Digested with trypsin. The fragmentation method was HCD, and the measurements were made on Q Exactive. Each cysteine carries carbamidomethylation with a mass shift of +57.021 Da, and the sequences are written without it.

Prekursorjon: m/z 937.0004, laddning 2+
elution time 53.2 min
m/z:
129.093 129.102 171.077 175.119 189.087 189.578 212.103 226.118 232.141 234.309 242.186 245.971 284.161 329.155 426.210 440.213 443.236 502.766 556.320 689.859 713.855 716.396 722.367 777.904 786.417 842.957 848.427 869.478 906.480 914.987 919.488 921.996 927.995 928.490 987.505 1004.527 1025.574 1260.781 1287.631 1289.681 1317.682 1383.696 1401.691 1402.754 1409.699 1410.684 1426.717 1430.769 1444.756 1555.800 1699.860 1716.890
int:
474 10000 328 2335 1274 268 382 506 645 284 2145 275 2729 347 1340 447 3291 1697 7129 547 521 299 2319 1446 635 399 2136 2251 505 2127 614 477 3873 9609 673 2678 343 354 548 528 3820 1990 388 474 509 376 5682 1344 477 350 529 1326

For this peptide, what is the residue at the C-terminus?
Arginine [R].

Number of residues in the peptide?
A total of 16 residues.

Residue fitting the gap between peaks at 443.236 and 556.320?
The residue mass of leucine or isoleucine (L/I) is 113.084, which matches the gap of 113.084.

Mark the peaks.
parent-NH3++ 928.490, y5 556.320, y12-NH3 1426.717, parent-H2O++ 927.995, b11 1317.682, y4 443.236, b3-H2O 284.161, y8 1004.527, y1 175.119, y12++ 722.367, b8 869.478, int IK 242.186, y7 848.427, y8++ 502.766, y13-NH3++ 777.904, b12 1430.769, y4-NH3 426.210, b2 189.087, y8-NH3 987.505, y2 232.141, y13++ 786.417, a11 1289.681, y12-NH3++ 713.855, int PQ 226.118, int PQVD 440.213, y14++ 842.957, int PN 212.103, y3-NH3 329.155, b9 1025.574, b2-H2O 171.077

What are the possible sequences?
STIKPQVDRYELPNGR [99%]

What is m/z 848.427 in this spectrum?
Identity of m/z 848.427: y7 - the last 7 residues (YELPNGR), charge 1+.